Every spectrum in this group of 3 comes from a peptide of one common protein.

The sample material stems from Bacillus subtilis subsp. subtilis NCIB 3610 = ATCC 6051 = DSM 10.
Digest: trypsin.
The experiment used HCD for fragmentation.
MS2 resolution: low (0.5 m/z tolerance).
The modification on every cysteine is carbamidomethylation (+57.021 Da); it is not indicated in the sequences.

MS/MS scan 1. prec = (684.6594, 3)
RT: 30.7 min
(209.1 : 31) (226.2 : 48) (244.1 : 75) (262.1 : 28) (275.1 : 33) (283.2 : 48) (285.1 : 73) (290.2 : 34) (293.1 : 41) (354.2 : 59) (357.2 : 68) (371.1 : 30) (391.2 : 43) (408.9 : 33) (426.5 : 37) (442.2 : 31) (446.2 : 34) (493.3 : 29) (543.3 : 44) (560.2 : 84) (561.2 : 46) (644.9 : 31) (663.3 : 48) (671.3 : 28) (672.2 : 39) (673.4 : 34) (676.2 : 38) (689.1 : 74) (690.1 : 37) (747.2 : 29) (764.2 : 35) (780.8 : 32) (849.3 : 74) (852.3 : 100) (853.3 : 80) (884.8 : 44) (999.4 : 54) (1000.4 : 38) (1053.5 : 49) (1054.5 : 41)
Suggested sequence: NGLAHGLTCEFYENGNKK (confidence 0.99)
Fragment assignments: [(275.1, "y2"), (285.1, "b3"), (371.1, "y3-H2O or y9-H2O^3+"), (446.2, "y4"), (493.3, "b5"), (560.2, "y5"), (644.9, "y10^2+"), (663.3, "b7"), (671.3, "y6-H2O"), (689.1, "y6"), (690.1, "y6 isotope"), (747.2, "b13^2+"), (764.2, "b8"), (780.8, "y13^2+"), (849.3, "y14^2+"), (852.3, "y7"), (884.8, "y15^2+"), (999.4, "y8"), (1000.4, "y8 isotope"), (1053.5, "b10"), (1054.5, "b10 isotope")]

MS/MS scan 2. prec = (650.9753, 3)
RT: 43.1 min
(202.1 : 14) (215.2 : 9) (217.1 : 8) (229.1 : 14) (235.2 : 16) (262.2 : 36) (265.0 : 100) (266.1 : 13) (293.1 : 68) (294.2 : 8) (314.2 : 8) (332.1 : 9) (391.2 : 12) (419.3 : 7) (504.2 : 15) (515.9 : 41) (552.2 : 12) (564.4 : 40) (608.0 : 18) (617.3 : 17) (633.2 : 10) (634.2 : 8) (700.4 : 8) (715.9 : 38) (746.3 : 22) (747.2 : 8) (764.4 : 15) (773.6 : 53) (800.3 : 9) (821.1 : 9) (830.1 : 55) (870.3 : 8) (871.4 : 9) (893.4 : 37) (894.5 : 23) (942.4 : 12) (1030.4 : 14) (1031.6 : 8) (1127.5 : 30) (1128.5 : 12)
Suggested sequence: YEIDTDSPHFEILESR (confidence 0.99)
Fragment assignments: [(262.2, "y2"), (265.0, "a2"), (293.1, "b2"), (391.2, "y3"), (504.2, "y4"), (515.9, "y8^2+"), (564.4, "y9^2+"), (608.0, "y10^2+"), (617.3, "y5"), (715.9, "y12^2+"), (746.3, "y6"), (747.2, "y6 isotope"), (764.4, "y13-H2O^2+"), (773.6, "y13^2+"), (830.1, "y14^2+"), (893.4, "y7"), (1030.4, "y8"), (1031.6, "y8 isotope"), (1127.5, "y9"), (1128.5, "y9 isotope")]

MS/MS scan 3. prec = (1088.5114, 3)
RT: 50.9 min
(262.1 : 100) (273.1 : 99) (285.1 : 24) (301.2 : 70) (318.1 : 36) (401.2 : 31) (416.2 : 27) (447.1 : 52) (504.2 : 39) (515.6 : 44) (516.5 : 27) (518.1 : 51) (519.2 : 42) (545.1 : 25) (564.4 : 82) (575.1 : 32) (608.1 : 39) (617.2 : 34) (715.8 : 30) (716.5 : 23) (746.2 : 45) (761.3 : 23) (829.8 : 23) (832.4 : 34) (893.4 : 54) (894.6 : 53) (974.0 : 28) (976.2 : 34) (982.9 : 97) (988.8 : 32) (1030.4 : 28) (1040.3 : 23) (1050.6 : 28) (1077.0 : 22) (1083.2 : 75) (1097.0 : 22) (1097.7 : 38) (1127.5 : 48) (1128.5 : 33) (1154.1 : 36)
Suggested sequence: NWDEEGNLLNKYEIDTDSPHFEILESR (confidence 0.99)
Fragment assignments: [(262.1, "y2"), (273.1, "a2"), (301.2, "b2"), (416.2, "b3"), (504.2, "y4"), (545.1, "b4"), (564.4, "y9^2+"), (617.2, "y5"), (715.8, "y12^2+"), (746.2, "y6"), (829.8, "y14^2+"), (893.4, "y7"), (976.2, "y16^2+"), (988.8, "y25^3+"), (1030.4, "y8"), (1040.3, "y17^2+"), (1050.6, "y26^3+"), (1097.0, "y18^2+"), (1127.5, "y9"), (1128.5, "y9 isotope"), (1154.1, "y19^2+")]

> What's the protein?
Immunity protein YwqK (ywqK, P96723).

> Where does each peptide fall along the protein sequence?
NGLAHGLTCEFYENGNKK (62-79), NWDEEGNLLNKYEIDTDSPHFEILESR (118-144), YEIDTDSPHFEILESR (129-144).

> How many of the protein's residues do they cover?
29% of the sequence (45 out of 154 residues).